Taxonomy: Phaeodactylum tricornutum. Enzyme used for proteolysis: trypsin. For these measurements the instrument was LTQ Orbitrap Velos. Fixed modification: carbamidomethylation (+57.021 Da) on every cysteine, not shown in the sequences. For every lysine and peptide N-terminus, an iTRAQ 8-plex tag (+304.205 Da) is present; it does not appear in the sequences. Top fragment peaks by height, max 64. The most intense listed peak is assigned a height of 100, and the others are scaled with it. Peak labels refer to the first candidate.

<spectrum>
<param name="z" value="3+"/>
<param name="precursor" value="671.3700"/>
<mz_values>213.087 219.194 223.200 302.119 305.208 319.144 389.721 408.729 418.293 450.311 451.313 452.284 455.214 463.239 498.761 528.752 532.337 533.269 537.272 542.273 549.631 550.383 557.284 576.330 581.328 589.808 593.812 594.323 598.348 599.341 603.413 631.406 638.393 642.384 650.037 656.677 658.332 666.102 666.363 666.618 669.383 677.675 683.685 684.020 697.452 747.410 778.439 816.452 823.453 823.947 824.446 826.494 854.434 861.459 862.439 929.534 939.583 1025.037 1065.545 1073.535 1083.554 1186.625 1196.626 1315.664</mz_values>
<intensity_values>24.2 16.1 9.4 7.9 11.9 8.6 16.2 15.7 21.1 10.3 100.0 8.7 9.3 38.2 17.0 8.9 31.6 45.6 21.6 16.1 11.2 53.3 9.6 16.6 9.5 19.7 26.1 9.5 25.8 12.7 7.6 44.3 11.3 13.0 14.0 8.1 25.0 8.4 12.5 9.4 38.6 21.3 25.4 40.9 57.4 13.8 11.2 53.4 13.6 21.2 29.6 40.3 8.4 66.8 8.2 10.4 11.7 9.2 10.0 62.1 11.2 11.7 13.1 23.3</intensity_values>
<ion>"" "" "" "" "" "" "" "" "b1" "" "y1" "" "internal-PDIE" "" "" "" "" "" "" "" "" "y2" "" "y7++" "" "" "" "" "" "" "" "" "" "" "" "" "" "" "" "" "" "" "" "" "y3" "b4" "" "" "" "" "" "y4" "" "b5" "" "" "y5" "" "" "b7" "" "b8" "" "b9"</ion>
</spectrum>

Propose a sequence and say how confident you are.
#1 LAEENPDIEFVK - 90%

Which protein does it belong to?
Thioredoxin (Trx-h1, B7G0C9), residues 45 to 56.

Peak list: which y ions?
y1, y2, y3, y4, y5 and y7.

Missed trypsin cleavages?
The peptide contains none.

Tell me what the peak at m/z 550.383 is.
The peak at m/z 550.383 is assigned to y2, which represents the last 2 residues (VK), charge 1+.